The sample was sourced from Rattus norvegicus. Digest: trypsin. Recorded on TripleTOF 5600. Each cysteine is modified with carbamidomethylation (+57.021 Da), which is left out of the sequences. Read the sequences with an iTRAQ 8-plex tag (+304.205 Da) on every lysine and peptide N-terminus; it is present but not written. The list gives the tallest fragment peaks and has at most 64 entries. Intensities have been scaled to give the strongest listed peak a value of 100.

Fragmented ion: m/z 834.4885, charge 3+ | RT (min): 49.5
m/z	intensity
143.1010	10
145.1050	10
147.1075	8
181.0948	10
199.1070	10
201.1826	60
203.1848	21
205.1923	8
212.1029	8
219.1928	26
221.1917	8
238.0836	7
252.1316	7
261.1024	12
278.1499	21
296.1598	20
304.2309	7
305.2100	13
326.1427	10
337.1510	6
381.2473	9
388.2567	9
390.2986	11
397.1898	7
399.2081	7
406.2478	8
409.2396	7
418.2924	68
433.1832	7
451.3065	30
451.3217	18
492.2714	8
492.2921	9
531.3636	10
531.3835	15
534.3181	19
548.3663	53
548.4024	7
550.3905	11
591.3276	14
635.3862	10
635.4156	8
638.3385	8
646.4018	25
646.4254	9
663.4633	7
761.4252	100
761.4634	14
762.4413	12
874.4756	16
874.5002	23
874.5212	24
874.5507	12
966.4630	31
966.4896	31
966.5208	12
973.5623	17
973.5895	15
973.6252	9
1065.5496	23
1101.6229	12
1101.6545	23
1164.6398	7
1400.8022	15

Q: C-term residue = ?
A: That is lysine (K).

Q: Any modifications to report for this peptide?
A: The answer is no.

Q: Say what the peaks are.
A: {"y1": 451.3217, "y2": 548.3663, "y3": 635.4156, "y10": 1400.8022, "b1": 418.2924, "b2": 531.3835, "b3": 646.4018, "b4": 761.4252, "b5": 874.5212, "b6": 973.5895, "b7": 1101.6545, "y5-NH3": 874.5002, "a1": 390.2986, "internal-PPT-H2O": 278.1499, "internal-PPT": 296.1598}

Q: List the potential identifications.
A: LLDDLVQPPTITQQSPK
Estimated probability: 0.99
Other candidates: none

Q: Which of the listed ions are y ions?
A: y1, y2, y3 and y10.

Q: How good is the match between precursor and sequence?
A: Referenced to the computed m/z of 834.4860, the error is +3.0 ppm.

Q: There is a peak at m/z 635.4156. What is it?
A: m/z: 635.4156 | Ion: y3 | Description: the last 3 residues (SPK), charge 1+